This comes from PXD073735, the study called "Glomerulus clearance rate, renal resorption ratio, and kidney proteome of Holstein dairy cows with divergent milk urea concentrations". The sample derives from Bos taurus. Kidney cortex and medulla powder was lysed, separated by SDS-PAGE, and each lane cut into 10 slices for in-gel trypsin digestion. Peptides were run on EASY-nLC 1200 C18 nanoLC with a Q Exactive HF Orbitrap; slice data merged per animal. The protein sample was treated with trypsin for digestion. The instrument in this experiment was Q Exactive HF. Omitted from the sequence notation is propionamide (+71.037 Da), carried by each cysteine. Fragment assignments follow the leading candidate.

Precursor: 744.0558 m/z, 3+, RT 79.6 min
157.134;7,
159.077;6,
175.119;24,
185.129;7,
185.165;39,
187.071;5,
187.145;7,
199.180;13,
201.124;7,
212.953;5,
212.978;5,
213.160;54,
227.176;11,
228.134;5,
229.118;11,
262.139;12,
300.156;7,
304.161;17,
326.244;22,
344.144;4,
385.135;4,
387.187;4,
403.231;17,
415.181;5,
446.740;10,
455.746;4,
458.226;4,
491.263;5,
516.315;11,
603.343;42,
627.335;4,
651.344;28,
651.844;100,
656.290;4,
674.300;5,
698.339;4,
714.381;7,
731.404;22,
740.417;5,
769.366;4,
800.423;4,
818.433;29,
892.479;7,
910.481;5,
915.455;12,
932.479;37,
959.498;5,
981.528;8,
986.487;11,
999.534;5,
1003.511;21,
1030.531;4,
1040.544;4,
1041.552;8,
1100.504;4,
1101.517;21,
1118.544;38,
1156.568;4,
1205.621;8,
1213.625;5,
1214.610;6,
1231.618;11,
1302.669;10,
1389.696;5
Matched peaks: 175.119 -> y1; 304.161 -> y2; 403.231 -> y3; 516.315 -> y4; 603.343 -> y5; 731.404 -> y6; 818.433 -> y7; 932.479 -> y8; 1003.511 -> y9; 1118.544 -> y10; 1231.618 -> y11; 1302.669 -> y12; 1389.696 -> y13; 213.160 -> b2; 326.244 -> b3; 740.417 -> b7; 999.534 -> b10; 714.381 -> y6-NH3; 800.423 -> y7-H2O; 915.455 -> y8-NH3; 458.226 -> y8-NH3++; 986.487 -> y9-NH3; 1101.517 -> y10-NH3; 1213.625 -> y11-H2O; 1214.610 -> y11-NH3; 910.481 -> b9-H2O; 981.528 -> b10-H2O; 185.165 -> a2; 157.134 -> AL-CO internal; 159.077 -> SA internal; 185.129 -> AL internal; 187.071 -> DA internal; 199.180 -> LI-CO internal; 201.124 -> SL internal; 227.176 -> LI internal; 229.118 -> LD internal; 300.156 -> ALD internal; 344.144 -> LDD internal; 387.187 -> SALD internal; 415.181 -> LDDA internal
Suggested sequence: VLILDDATSALDANSQSLVER
Probability correct: 99%
Not ruled out: -
Modified residues: none
Share of listed intensity explained: 70%
Organism: Bos taurus
Order not fixed by the main ion series: V1-L2, L4-A7